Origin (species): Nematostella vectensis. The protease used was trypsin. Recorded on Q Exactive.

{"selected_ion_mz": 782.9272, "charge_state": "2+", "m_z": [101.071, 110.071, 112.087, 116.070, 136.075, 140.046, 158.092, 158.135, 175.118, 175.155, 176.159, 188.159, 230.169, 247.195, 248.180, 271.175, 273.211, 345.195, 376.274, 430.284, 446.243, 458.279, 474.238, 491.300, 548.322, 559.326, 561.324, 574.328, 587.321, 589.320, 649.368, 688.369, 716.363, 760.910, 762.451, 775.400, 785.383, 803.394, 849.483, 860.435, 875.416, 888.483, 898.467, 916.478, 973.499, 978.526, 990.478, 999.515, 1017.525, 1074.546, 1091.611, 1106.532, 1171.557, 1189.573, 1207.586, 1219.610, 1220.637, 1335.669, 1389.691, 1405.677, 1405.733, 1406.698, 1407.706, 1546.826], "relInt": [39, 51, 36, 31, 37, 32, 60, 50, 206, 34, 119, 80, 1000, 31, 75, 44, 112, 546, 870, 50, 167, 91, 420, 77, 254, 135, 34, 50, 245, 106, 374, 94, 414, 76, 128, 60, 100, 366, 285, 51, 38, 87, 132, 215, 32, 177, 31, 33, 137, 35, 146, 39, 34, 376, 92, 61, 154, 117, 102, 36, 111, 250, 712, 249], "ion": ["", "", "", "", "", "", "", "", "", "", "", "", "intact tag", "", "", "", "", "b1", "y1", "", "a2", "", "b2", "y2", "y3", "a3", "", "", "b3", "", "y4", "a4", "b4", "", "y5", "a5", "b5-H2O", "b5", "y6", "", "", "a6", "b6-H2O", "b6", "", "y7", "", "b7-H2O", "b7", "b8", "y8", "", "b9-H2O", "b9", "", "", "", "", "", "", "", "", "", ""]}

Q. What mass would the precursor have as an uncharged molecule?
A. 1563.840 Da, found by subtracting 1.00728 from the m/z and multiplying the difference by 2.

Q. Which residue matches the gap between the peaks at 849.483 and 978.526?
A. The observed gap, 129.043, agrees with the residue mass of glutamate (E), 129.043.

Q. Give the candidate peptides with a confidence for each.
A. [TMT6plex]-DELESITGDK[TMT6plex] (99%)